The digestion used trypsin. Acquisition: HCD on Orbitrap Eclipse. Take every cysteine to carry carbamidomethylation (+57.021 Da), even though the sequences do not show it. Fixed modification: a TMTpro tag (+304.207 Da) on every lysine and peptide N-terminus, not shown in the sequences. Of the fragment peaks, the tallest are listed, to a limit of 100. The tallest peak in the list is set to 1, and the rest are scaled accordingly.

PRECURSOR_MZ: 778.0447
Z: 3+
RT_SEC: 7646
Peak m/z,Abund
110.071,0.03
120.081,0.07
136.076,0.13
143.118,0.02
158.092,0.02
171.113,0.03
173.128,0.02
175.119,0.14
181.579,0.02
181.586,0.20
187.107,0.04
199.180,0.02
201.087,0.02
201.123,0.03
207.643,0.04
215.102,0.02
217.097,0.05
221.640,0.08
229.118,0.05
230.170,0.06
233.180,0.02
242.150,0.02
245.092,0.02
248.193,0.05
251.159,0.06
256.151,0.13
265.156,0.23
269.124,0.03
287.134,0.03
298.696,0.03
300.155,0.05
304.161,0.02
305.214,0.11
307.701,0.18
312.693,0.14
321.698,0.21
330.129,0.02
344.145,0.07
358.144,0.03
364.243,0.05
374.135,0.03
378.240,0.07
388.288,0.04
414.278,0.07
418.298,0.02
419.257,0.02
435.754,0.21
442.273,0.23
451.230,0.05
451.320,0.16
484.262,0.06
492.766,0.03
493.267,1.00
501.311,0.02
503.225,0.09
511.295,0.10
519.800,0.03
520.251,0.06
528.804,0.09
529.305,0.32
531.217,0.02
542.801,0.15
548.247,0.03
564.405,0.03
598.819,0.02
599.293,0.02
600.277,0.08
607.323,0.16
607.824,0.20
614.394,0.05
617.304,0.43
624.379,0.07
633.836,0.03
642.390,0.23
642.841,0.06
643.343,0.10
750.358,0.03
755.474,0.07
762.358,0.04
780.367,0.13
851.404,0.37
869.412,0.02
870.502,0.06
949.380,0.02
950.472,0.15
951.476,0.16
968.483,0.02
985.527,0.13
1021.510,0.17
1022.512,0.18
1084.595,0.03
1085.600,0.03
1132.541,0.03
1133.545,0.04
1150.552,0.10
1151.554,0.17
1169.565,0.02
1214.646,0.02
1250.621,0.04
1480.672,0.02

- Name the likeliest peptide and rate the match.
  HSLIDDVEAVAYPS[+79.9663]FER [high]

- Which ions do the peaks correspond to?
  493.267: b6++ | 617.304: y5-H3PO4 | 851.404: y7-H3PO4 | 529.305: b2 | 265.156: b2++ | 642.390: b3 | 442.273: b1 | 435.754: b5++ | 321.698: b3++ | 607.824: b8++ iso1 | 1022.512: y9-H3PO4 iso1 | 1021.510: y9-H3PO4 | 607.323: b8++ | 951.476: y8-H3PO4 iso1 | 542.801: b7++ | 950.472: y8-H3PO4 | 312.693: b3-H2O++ | 175.119: y1 | 985.527: b6 | 256.151: b2-H2O++ | 780.367: y6-H3PO4 | 136.076: imm Y | 305.214: cleaved tag | 511.295: b2-H2O | 1150.552: y10-H3PO4 | 221.640: b1++ | 120.081: imm F | 755.474: b4 | 378.240: b4++ | 344.145: internal IDD | 414.278: a1 | 624.379: b3-H2O | 484.262: b6-H2O++ | 520.251: y4-H3PO4 | 642.841: b9++ | 870.502: b5 | 229.118: internal ID | 451.230: y3 | 614.394: a3 | 300.155: internal VEA | 187.107: internal DV-CO | 201.123: internal SL | 171.113: internal AV | 1085.600: b7 iso1 | 287.134: y2-NH3 | 1084.595: b7 | 358.144: y5++ | 110.071: imm H | 633.836: b9-H2O++ | 501.311: a2 | 201.087: internal EA | 304.161: y2 | 330.129: internal DDV | 215.102: internal DV | 949.380: y7 | 158.092: y1-NH3 | 173.128: internal SL-CO | 143.118: internal AV-CO | 242.150: internal AVA

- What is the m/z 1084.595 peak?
  Peak m/z 1084.595 -> b7: the first 7 residues (HSLIDDV), charge 1+.

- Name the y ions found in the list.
  y1, y2, y3, y5 and y7.

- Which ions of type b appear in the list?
  b1, b2, b3, b4, b5, b6, b7, b8 and b9.